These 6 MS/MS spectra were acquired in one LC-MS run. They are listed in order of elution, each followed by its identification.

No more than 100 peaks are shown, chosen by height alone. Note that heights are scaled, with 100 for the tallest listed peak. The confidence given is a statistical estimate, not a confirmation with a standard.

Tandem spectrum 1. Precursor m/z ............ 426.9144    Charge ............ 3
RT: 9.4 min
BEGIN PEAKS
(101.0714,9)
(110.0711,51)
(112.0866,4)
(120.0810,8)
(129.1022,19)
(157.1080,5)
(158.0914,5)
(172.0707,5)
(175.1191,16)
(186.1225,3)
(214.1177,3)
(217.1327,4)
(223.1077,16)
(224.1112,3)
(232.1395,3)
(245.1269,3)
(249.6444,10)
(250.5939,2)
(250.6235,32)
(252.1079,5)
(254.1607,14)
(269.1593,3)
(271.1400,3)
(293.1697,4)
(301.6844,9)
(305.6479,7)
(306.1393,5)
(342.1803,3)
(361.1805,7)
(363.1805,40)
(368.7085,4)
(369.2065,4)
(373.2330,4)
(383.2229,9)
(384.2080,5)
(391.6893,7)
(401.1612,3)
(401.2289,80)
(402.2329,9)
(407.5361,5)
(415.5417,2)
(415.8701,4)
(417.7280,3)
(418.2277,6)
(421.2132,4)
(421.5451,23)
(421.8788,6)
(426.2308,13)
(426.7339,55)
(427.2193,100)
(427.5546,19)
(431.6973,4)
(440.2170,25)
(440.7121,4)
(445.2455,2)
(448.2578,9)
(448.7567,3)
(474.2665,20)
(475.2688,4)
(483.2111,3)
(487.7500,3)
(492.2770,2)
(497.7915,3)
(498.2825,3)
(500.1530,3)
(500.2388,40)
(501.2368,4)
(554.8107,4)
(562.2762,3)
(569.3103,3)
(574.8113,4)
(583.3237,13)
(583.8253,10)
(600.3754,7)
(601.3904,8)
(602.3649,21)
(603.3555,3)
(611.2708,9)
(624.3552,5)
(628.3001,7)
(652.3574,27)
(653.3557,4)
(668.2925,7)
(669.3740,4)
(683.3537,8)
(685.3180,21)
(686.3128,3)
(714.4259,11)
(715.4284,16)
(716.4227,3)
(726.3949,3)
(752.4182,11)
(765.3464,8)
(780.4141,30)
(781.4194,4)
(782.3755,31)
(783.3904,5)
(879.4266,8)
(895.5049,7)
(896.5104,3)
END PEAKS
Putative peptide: IGNVIVNHKER (90%)
Mods: none; Elemental formula: C55H95N19O16; Monoisotopic mass: 1277.7204 Da; Share of listed intensity explained: 14%; Organism: Akkermansia muciniphila; Neutral mass: 1277.721 Da
Assigned peaks:
110.0711	immonium H
112.0866	immonium R-NH3
157.1080	y1-H2O
158.0914	y1-NH3
175.1191	y1
342.1803	y5 2+
448.2578	y7 2+
448.7567	y7 2+ M+1
497.7915	y8 2+
554.8107	y9 2+
569.3103	y4
574.8113	y10-NH3 2+
583.3237	y10 2+
583.8253	y10 2+ M+1
683.3537	y5
895.5049	y7
896.5104	y7 M+1
Likely interfering peptide: RPFPPGQHGMR/3 at m/z 427.22, with b2 254.1607, y3 363.1805, b3 401.2289, b4 498.2825, y4 500.2388, b6 652.3574, y6 685.3180, b7 780.4141

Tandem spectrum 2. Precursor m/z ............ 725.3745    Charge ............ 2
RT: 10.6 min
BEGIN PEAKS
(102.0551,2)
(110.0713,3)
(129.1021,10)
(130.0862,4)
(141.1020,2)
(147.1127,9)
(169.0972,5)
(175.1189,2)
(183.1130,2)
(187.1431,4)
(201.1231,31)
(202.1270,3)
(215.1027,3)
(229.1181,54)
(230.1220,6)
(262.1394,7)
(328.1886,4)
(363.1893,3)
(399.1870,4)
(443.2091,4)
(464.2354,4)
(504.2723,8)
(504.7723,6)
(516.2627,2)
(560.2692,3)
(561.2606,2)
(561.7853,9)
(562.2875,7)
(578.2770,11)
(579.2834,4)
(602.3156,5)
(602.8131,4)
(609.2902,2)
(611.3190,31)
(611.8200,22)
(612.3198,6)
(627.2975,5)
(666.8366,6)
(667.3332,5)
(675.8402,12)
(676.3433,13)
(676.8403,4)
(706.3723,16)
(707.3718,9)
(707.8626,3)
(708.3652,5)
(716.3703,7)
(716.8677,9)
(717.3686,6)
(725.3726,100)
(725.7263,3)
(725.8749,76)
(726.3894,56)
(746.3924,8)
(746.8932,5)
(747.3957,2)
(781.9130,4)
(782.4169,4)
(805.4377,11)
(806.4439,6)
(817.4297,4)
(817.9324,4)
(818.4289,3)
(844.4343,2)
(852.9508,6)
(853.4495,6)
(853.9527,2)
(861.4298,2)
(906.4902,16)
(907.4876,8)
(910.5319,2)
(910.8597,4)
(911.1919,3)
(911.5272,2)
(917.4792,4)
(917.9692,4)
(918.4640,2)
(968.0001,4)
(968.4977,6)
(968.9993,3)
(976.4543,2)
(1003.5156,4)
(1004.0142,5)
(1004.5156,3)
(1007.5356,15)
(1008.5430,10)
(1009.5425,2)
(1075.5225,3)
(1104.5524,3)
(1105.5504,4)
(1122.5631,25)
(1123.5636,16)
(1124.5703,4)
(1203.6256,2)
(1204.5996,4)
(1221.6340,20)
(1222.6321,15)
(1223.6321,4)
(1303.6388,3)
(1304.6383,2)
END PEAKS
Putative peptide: VEVDTTVKNTTDK (99%)
Mods: none; Elemental formula: C60H104N16O25; Monoisotopic mass: 1448.7359 Da; Share of listed intensity explained: 78%; Organism: Akkermansia muciniphila; Neutral mass: 1448.734 Da
Assigned peaks:
102.0551	immonium E
129.1021	y1-H2O
130.0862	y1-NH3
147.1127	y1
201.1231	a2
202.1270	a2 M+1
215.1027	internal-VD
229.1181	b2
230.1220	b2 M+1
262.1394	y2
328.1886	b3
363.1893	y3
443.2091	b4
464.2354	y4
504.2723	y9 2+
504.7723	y9 2+ M+1
560.2692	y5-H2O
561.7853	y10 2+
562.2875	y10 2+ M+1
578.2770	y5
579.2834	y5 M+1
602.3156	y11-H2O 2+
602.8131	y11-H2O 2+ M+1
611.3190	y11 2+
611.8200	y11 2+ M+1
612.3198	y11 2+ M+2
627.2975	b6-H2O
666.8366	y12-H2O 2+
667.3332	y12-H2O 2+ M+1
675.8402	y12 2+
676.3433	y12 2+ M+1
676.8403	y12 2+ M+2
706.3723	y6
707.3718	y6 M+1
716.3703	p-H2O 2+
716.8677	p-NH3 2+
717.3686	p-NH3 2+ M+1
725.3726	p 2+
725.8749	p 2+ M+1
805.4377	y7
806.4439	y7 M+1
906.4902	y8
907.4876	y8 M+1
968.4977	b9-H2O
1007.5356	y9
1008.5430	y9 M+1
1009.5425	y9 M+2
1104.5524	y10-H2O
1105.5504	y10-H2O M+1
1122.5631	y10
1123.5636	y10 M+1
1124.5703	y10 M+2
1203.6256	y11-H2O
1204.5996	y11-NH3
1221.6340	y11
1222.6321	y11 M+1
1223.6321	y11 M+2
1303.6388	b12
1304.6383	b12 M+1

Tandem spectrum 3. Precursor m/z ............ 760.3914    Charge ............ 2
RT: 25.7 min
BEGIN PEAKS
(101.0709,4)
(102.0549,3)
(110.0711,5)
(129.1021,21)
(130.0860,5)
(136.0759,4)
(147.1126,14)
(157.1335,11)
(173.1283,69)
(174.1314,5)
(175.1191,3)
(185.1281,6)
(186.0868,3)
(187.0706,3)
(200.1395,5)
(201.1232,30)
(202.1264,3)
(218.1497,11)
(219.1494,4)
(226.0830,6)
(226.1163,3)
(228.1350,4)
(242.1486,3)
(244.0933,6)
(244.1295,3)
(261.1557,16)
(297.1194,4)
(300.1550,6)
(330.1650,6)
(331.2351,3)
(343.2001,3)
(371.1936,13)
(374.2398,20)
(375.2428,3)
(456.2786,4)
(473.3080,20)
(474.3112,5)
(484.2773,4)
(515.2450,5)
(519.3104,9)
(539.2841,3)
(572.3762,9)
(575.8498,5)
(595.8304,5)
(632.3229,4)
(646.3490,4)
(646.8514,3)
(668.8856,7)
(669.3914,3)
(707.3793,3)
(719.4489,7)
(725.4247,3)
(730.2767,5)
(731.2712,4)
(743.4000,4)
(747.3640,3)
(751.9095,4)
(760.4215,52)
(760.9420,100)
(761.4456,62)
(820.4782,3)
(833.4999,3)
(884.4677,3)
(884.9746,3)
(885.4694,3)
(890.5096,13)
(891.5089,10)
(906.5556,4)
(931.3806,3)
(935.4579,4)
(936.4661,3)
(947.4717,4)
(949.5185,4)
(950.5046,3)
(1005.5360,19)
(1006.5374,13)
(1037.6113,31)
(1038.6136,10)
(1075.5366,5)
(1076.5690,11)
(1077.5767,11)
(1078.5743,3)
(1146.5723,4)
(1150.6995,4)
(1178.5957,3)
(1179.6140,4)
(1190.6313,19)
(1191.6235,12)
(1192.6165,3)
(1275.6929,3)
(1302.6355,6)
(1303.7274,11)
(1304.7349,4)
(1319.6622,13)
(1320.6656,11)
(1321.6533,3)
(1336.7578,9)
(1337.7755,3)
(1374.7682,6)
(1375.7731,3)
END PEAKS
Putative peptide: TVENADGNFVVLNK (99%)
Mods: none; Elemental formula: C66H106N18O23; Monoisotopic mass: 1518.7678 Da; Share of listed intensity explained: 42%; Organism: Akkermansia muciniphila; Neutral mass: 1518.768 Da
Assigned peaks:
102.0549	immonium E
129.1021	y1-H2O
130.0860	y1-NH3
147.1126	y1
173.1283	a2
174.1314	a2 M+1
186.0868	internal-NA
187.0706	internal-AD
200.1395	internal-LN-CO
201.1232	b2
202.1264	b2 M+1
226.0830	internal-EN-H2O
228.1350	internal-LN
244.0933	internal-EN
244.1295	y2-NH3
261.1557	y2
330.1650	b3
374.2398	y3
375.2428	y3 M+1
456.2786	y4-NH3
473.3080	y4
474.3112	y4 M+1
515.2450	b5
572.3762	y5
719.4489	y6
890.5096	y8
891.5089	y8 M+1
931.3806	b9-NH3
1005.5360	y9
1006.5374	y9 M+1
1076.5690	y10
1077.5767	y10 M+1
1078.5743	y10 M+2
1302.6355	y12-NH3
1319.6622	y12
1320.6656	y12 M+1
Likely interfering peptide: AIGELPPRDQLLAK/2 at m/z 760.94, with b2 185.1281, y2 218.1497, b3 242.1486, y3 331.2351, b4 371.1936, b5 484.2773, y9 1037.6113, y10 1150.6995, y12 1336.7578, b13 1374.7682

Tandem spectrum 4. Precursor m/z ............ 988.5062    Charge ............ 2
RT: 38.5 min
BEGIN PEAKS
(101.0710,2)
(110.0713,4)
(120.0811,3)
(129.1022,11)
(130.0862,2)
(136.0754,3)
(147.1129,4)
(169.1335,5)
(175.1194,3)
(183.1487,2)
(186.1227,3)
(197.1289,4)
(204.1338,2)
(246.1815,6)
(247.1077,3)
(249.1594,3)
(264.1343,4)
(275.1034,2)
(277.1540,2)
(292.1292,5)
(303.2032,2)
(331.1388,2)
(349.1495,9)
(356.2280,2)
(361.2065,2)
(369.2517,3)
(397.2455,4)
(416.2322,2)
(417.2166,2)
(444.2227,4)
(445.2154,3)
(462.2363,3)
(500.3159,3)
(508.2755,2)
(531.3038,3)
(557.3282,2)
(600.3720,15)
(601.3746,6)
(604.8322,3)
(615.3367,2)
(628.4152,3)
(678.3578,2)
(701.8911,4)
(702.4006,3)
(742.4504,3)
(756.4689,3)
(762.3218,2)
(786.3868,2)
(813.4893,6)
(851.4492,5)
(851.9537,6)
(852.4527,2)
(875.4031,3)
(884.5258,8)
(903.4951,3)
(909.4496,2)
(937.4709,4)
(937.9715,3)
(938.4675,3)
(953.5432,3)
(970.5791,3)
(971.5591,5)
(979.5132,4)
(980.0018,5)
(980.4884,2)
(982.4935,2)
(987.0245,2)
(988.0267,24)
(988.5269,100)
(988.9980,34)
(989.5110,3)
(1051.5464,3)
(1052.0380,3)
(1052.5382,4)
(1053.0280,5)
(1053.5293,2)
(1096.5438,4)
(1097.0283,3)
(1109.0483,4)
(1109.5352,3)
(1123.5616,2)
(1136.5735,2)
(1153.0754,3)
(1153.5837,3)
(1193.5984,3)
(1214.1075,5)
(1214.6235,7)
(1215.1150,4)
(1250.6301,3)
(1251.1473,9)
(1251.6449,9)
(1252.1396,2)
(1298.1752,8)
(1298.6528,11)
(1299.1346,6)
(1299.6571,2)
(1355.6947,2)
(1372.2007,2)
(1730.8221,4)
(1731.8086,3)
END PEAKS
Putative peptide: IYEAEFRINGFQFDVK (90%)
Mods: none; Elemental formula: C93H134N22O26; Monoisotopic mass: 1974.9840 Da; Share of listed intensity explained: 11%; Organism: Akkermansia muciniphila; Neutral mass: 1974.998 Da
Assigned peaks:
101.0710	immonium Q
120.0811	immonium F
129.1022	y1-H2O
130.0862	y1-NH3
136.0754	immonium Y
147.1129	y1
246.1815	y2
249.1594	a2
277.1540	b2
361.2065	y3
508.2755	y4
909.4496	b7
980.0018	p-NH3 2+
1136.5735	b9
1193.5984	b10
1730.8221	b14
Likely interfering peptide: QYGLPVLSPVDDDGKYTEEVGVPSLVGK/3 at m/z 987.84, with y2 204.1338, b2 292.1292, y3 303.2032, b3 349.1495, b4 462.2363, y6 600.3720

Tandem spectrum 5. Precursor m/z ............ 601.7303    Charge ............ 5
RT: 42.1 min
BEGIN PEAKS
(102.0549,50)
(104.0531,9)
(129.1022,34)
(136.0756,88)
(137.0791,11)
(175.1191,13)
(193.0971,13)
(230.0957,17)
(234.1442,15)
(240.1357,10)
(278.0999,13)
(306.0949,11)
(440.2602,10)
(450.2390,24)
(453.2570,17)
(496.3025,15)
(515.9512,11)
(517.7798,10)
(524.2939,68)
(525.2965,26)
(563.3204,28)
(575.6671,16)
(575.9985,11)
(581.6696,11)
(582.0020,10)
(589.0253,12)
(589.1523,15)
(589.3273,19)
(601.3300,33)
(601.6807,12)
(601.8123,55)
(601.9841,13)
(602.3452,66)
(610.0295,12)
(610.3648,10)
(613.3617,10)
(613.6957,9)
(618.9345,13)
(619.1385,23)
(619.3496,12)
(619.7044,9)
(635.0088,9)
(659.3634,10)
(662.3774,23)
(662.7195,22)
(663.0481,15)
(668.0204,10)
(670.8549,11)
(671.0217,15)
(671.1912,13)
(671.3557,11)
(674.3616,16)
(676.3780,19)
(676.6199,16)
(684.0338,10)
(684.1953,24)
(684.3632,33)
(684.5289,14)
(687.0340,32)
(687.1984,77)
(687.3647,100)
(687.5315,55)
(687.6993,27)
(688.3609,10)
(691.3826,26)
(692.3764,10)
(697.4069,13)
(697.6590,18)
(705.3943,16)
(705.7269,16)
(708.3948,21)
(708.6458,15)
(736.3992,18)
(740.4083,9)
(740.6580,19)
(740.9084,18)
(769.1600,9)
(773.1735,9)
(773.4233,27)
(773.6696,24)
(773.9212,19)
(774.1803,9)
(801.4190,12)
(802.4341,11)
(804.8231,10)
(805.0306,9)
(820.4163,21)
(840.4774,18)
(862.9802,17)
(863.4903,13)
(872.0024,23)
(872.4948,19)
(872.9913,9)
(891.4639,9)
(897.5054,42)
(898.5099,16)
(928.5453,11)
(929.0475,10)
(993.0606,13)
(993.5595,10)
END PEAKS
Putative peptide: RIKQINEALAKYGIGSIEEAEQLCLSK (90%)
Mods: none; Elemental formula: C131H222N36O42S; Monoisotopic mass: 3003.6063 Da; Share of listed intensity explained: 23%; Organism: Akkermansia muciniphila; Neutral mass: 3003.615 Da
Assigned peaks:
102.0549	immonium E
129.1022	y1-H2O
136.0756	immonium Y
137.0791	immonium Y M+1
234.1442	y2
450.2390	y4
563.3204	y5
581.6696	b16 3+
582.0020	b16 3+ M+1
662.3774	b18 3+
674.3616	y6-NH3
691.3826	y6
705.3943	b19 3+
705.7269	b19 3+ M+1
820.4163	y7
872.0024	b16 2+
891.4639	y8
928.5453	b17 2+
929.0475	b17 2+ M+1
993.0606	b18 2+
993.5595	b18 2+ M+1

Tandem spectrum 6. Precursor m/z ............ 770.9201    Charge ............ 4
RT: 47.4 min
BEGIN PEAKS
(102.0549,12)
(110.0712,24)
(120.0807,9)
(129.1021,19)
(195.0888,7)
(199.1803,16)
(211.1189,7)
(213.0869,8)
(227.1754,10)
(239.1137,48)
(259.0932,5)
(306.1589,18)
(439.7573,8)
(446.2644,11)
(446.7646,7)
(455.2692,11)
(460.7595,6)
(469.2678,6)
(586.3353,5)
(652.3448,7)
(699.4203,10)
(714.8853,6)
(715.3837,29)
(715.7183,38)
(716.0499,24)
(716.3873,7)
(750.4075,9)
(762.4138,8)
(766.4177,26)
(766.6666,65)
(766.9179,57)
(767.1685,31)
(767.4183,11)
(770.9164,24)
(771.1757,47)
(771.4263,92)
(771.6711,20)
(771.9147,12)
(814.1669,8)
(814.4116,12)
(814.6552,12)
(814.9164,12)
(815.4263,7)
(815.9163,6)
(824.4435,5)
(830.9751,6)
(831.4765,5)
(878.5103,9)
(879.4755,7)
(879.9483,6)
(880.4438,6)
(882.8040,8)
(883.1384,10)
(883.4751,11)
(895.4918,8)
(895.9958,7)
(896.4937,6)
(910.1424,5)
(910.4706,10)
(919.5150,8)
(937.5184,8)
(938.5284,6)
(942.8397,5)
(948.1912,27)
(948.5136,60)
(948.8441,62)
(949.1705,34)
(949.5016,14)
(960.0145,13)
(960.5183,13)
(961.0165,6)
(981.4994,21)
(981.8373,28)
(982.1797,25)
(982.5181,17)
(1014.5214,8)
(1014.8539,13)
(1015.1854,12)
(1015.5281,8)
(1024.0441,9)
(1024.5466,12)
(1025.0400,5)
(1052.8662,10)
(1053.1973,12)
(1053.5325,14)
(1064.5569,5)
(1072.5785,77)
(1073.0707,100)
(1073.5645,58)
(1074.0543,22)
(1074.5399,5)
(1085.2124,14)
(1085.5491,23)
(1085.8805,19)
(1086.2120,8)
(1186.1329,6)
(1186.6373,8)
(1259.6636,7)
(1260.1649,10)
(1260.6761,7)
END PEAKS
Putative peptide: HTPVKFNIPQEEAVERLVDLIKEYGR (99%)
Mods: none; Elemental formula: C139H222N38O41; Monoisotopic mass: 3079.6455 Da; Share of listed intensity explained: 54%; Organism: Akkermansia muciniphila; Neutral mass: 3079.651 Da
Assigned peaks:
102.0549	immonium E
110.0712	immonium H
120.0807	immonium F
199.1803	internal-LI-CO
211.1189	a2
227.1754	internal-LI
239.1137	b2
259.0932	internal-EE
439.7573	y7 2+
460.7595	b8-NH3 2+
469.2678	b8 2+
586.3353	internal-PVKFN
652.3448	y5
699.4203	internal-PVKFNI
715.3837	y18 3+
715.7183	y18 3+ M+1
716.0499	y18 3+ M+2
716.3873	y18 3+ M+3
766.4177	p-H2O 4+
766.6666	p-NH3 4+
766.9179	p-NH3 4+ M+1
767.1685	p-NH3 4+ M+2
767.4183	p-NH3 4+ M+3
770.9164	p 4+
824.4435	b7
830.9751	y14 2+
831.4765	y14 2+ M+1
878.5103	y7
882.8040	y22 3+
883.1384	y22 3+ M+1
883.4751	y22 3+ M+2
895.4918	y15 2+
895.9958	y15 2+ M+1
896.4937	y15 2+ M+2
919.5150	b8-H2O
937.5184	b8
938.5284	b8 M+1
948.1912	y24 3+
960.0145	y16 2+
960.5183	y16 2+ M+1
961.0165	y16 2+ M+2
1024.0441	y17 2+
1024.5466	y17 2+ M+1
1025.0400	y17 2+ M+2
1072.5785	y18 2+
1073.0707	y18 2+ M+1
1073.5645	y18 2+ M+2
1186.1329	y20 2+
1186.6373	y20 2+ M+1
1259.6636	y21 2+
1260.1649	y21 2+ M+1
1260.6761	y21 2+ M+2

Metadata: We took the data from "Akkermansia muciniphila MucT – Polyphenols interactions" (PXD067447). The sample material stems from Akkermansia muciniphila ATCC BAA-835. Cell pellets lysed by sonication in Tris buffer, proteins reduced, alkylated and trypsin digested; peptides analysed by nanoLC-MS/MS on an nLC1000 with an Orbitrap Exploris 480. Digestion of the proteins employed trypsin. Peptides were fragmented with HCD and the spectra were recorded on Orbitrap Exploris 480.